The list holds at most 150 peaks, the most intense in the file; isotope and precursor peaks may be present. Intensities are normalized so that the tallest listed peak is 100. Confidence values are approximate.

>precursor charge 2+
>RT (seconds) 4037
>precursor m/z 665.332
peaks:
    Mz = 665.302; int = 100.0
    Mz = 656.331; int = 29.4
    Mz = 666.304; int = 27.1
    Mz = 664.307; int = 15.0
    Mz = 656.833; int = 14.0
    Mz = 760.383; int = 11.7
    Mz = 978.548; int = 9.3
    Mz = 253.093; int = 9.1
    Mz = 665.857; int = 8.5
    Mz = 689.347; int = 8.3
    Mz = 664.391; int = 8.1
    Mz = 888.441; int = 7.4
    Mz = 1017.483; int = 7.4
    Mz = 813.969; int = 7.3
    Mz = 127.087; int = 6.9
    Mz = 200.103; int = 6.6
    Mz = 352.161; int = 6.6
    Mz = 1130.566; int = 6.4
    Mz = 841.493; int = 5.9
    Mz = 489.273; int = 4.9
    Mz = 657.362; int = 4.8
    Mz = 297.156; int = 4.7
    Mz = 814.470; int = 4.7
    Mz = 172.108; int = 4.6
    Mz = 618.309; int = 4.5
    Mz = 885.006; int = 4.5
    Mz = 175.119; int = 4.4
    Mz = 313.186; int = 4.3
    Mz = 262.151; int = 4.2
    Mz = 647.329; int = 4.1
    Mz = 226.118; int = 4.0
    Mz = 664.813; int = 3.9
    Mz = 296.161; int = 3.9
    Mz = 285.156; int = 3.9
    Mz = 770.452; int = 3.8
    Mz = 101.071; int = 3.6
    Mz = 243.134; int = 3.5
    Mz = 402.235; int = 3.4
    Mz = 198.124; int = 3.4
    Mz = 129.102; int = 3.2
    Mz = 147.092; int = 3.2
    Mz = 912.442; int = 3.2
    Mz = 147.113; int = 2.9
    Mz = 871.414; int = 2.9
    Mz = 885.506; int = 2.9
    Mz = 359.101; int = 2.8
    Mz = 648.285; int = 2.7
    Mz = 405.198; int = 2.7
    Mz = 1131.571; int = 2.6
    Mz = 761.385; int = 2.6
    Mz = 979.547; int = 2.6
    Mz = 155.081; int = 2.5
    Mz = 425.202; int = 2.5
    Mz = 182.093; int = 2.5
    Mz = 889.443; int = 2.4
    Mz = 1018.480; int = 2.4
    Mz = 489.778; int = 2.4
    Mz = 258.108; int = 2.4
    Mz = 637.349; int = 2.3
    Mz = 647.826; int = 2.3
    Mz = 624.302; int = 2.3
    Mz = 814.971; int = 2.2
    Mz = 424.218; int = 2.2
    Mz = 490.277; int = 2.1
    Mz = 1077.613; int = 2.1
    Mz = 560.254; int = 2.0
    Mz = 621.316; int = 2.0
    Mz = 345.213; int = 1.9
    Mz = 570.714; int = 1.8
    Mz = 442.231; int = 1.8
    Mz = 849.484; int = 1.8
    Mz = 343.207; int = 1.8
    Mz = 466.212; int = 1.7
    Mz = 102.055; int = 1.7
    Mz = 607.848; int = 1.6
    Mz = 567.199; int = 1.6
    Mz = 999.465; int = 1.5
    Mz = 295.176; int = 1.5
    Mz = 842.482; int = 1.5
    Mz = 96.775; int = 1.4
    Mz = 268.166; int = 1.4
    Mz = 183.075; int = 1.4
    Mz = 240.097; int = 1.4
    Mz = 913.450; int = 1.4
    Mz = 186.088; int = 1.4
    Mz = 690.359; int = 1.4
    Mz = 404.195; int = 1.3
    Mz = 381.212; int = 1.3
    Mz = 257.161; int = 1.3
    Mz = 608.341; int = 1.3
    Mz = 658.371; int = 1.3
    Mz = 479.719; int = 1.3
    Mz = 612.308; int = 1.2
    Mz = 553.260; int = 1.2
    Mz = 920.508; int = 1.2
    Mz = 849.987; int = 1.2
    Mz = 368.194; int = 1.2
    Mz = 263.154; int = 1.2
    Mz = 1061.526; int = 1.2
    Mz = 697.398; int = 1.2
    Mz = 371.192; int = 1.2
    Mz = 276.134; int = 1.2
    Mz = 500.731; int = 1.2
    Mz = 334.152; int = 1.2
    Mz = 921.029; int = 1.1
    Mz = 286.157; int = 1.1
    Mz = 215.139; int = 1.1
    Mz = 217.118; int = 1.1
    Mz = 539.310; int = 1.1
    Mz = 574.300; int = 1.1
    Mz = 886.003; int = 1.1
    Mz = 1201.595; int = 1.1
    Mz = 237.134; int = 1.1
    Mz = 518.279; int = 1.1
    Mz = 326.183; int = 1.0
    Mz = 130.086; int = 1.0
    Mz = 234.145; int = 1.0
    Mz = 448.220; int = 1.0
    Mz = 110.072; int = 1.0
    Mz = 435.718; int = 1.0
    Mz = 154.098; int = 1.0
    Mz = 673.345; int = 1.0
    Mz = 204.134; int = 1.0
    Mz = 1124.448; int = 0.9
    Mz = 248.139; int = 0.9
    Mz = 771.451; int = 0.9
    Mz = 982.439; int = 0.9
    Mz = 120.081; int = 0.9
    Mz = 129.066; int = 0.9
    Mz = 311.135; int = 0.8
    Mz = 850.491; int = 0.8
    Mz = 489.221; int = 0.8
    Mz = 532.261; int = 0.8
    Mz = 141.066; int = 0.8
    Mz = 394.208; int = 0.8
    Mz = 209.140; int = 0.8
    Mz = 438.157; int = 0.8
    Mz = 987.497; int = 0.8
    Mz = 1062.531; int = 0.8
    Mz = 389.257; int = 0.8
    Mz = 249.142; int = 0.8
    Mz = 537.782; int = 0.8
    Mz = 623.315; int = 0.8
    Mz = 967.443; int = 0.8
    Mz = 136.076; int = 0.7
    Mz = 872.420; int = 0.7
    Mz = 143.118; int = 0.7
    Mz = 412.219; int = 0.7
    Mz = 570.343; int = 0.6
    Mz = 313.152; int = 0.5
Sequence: QALEQAAESGPTK, high, 90%
Formula: C55H92N16O22
Cleavages seen: 10 of 12
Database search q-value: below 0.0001
Order not shown by the fragments: E8-S9, P11-T12
Fragment ions:
a1+ 101.071
immonium E 102.055
int(GP-CO) 127.087
y1-H2O+ 129.102
y1-NH3+ 130.086
y1+ 147.113
int(GP) 155.081
a2+ 172.108
b2-H2O+ 182.093
b2-NH3+ 183.075
b2+ 200.103
int(LE-CO) 215.139
int(EQ-H2O) 240.097
int(LE) 243.134
int(EQ) 258.108
b3-H2O+ 295.176
b3-NH3+ 296.161
b3+ 313.186
y3+ 345.213
int(LEQ) 371.192
y4+ 402.235
b4-H2O+ 424.218
b4-NH3+ 425.202
y9-H2O++ 435.718
b4+ 442.231
y10-NH3++ 500.731
b5-NH3+ 553.260
y6+ 618.309
b6-H2O+ 623.315
b6-NH3+ 624.302
precursor-H2O++ 656.331
precursor-H2O++ iso1 656.833
y7+ 689.347
y8+ 760.383
y8+ iso1 761.385
y9-NH3+ 871.414
y9-NH3+ iso1 872.420
y9+ 888.441
y9+ iso1 889.443
b10-H2O+ 967.443
y10-H2O+ 999.465
y10+ 1017.483
y10+ iso1 1018.480
y11+ 1130.566
y11+ iso1 1131.571
y12+ 1201.595

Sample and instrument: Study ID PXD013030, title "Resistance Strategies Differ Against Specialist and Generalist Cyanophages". Conditions of this sample: organism: Synechococcus; treatment: cyanophage infection. Enzyme: trypsin. The instrument in this experiment was Q Exactive; ions were fragmented by HCD.